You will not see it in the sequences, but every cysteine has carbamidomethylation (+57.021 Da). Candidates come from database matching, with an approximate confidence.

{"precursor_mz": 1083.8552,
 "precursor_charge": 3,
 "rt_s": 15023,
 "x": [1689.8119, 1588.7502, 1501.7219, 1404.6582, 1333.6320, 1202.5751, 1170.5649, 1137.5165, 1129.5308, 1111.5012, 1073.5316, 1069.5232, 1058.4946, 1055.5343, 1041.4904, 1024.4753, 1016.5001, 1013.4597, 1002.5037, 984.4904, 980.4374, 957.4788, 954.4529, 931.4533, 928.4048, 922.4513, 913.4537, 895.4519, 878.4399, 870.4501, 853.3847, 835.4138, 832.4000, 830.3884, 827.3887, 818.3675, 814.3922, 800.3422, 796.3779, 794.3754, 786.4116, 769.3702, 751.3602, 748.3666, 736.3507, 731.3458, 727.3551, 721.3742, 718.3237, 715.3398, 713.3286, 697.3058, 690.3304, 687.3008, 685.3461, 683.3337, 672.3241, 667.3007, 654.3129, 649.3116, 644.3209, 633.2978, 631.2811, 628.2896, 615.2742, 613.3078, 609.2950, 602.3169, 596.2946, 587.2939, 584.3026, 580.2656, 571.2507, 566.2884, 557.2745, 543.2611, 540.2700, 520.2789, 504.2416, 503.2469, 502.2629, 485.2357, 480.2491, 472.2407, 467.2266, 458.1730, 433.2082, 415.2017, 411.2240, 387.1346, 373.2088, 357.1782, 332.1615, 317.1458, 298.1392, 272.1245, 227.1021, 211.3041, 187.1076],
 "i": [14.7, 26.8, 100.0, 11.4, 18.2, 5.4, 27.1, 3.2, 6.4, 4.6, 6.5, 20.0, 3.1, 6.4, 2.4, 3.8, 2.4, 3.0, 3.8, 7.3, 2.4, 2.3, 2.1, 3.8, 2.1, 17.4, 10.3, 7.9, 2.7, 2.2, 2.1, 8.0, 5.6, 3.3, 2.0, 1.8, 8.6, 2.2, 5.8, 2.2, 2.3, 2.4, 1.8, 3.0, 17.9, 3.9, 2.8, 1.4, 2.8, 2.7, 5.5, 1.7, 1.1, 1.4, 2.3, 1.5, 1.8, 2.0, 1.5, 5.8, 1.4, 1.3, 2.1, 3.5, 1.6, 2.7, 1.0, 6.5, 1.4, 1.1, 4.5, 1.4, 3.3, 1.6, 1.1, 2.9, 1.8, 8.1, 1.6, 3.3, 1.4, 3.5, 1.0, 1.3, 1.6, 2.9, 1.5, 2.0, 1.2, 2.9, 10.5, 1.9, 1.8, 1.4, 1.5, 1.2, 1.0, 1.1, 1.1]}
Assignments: 373.2088: y3, 520.2789: y4, 649.3116: y5, 736.3507: y6, 835.4138: y7, 922.4513: y8, 1069.5232: y9, 1170.5649: y10, 1333.6320: y11, 1404.6582: y12, 1501.7219: y13, 751.3602: y13^2+, 1588.7502: y14, 1689.8119: y15, 1024.4753: y19^2+, 187.1076: b2, 503.2469: b5, 602.3169: b6, 731.3458: b7, 832.4000: b8, 1002.5037: b10, 1073.5316: b11, 1202.5751: b12, 502.2629: y4-H2O, 980.4374: y18-NH3^2+, 357.1782: b4-H2O, 485.2357: b5-H2O, 584.3026: b6-H2O, 814.3922: b8-H2O, 913.4537: b9-H2O, 984.4904: b10-H2O, 1055.5343: b11-H2O, 227.1021: internal PE, 272.1245: internal AAE, 317.1458: internal TSQ, 332.1615: internal PAY, 433.2082: internal PAYT
Matches:
1. SVTSQVETVAAEASAETSPAYTFSVSEFPEK	secure, 99%
Modified residues: none | Formula: C142H217N33O54 | Error: +5.8 ppm | Share of listed intensity explained: 72% | Cleavages seen: 21 of 30 | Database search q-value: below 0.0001 | Taxon: Toxoplasma gondii | Neutral mass: 3248.544 Da | Stretches of unproven order: S1-V2, T3-Q5, V9-A10, A13-E16, P29-K31

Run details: Species listed for the study: Homo sapiens and Toxoplasma gondii RH. Sample details: strain: RH AP2XII-1 mAID / AP2XI-2 mAID; material: infected human foreskin fibroblast cells; genotype: AP2XII-1 and AP2XI-2 conditional double knockdown (auxin-inducible degron); treatment: indole-3-acetic acid (AP2 depletion); time: 48 h; medium: DMEM with 10% fetal bovine serum. The proteins had been digested by trypsin. Tandem mass spectra were obtained on Q Exactive HF.